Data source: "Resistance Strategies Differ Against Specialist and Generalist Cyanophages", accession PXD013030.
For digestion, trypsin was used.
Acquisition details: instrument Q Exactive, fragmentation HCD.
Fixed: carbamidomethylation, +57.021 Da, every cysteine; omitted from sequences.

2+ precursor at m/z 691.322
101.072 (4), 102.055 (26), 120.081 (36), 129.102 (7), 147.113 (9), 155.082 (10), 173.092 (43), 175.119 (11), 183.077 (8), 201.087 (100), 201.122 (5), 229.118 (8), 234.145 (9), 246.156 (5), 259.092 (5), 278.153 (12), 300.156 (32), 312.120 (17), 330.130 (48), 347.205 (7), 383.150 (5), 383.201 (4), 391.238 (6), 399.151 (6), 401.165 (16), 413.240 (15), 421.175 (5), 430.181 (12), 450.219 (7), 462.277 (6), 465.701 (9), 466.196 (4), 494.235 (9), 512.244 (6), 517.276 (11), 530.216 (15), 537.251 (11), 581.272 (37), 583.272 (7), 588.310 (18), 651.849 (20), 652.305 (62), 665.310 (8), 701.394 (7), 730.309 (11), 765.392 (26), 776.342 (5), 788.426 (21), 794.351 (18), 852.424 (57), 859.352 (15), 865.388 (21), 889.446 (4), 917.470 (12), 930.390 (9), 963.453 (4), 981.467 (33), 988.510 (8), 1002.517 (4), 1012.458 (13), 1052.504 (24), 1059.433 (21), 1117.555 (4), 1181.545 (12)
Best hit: AEEAESLASM[Oxidation]TAR
Probability: 0.90
Modified residues: oxidation on M10
Molecular formula: C54H92N16O24S
Monoisotopic mass: 1380.6191 Da
Bond coverage: 11 of 12
Residues the ladder does not order: A1-E2
Interpreted peaks:
175.119 y1
246.156 y2
347.205 y3
494.235 y4
581.272 y5
652.305 y6
765.392 y7
383.201 y7 2+
852.424 y8
981.467 y9
1052.504 y10
1181.545 y11
201.087 b2
330.130 b3
401.165 b4
517.276 y5-CH4SO
588.310 y6-CH4SO
701.394 y7-CH4SO
788.426 y8-CH4SO
917.470 y9-CH4SO
963.453 y9-H2O
988.510 y10-CH4SO
1117.555 y11-CH4SO
183.077 b2-H2O
312.120 b3-H2O
173.092 a2
201.122 internal-SL
259.092 internal-EE
102.055 imm. E
Likely co-fragmented peptide: QDRDSGAEAEFAEQSSESK (3+), giving y1 147.113, y2 234.145, y4 450.219, y5 537.251, y6 665.310, b7 730.309, y7 794.351, b8 859.352, y8 865.388, b9 930.390, y9 1012.458, b10 1059.433